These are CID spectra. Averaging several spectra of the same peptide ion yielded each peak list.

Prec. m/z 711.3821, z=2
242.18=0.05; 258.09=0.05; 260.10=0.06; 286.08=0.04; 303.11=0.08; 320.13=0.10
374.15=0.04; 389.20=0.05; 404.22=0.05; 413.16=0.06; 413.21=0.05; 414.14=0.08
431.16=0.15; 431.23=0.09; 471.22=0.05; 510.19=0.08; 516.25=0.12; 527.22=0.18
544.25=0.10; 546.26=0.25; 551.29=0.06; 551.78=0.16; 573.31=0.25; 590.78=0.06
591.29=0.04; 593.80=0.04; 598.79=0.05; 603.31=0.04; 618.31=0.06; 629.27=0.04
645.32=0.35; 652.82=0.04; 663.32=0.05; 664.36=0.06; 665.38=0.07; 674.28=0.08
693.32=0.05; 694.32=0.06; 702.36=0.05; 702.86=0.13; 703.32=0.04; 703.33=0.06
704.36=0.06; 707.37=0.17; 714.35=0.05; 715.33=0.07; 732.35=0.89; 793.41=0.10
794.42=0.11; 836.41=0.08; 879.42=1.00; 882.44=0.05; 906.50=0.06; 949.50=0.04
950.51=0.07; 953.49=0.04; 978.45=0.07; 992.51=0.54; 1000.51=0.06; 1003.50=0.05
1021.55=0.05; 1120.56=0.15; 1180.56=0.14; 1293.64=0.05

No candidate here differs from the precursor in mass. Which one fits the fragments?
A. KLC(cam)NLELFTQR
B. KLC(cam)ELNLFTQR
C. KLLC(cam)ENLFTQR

The peptide is KLC(cam)NLELFTQR (A). Matched b and y ions per candidate: 10 for A, 7 for B and 7 for C.

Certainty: high
Fragment matches:
b2 242.18
y3 404.22
b4 516.25
y4 551.29
b9-NH3 2+ 551.78
y9 2+ 590.78
y9 2+ 13C 591.29
y5 664.36
precursor-H2O 2+ 702.36
precursor-NH3 2+ 702.86
y6 793.41
y7 906.50
b8-H2O 1000.51
y8-NH3 1003.50
y9 1180.56
y10 1293.64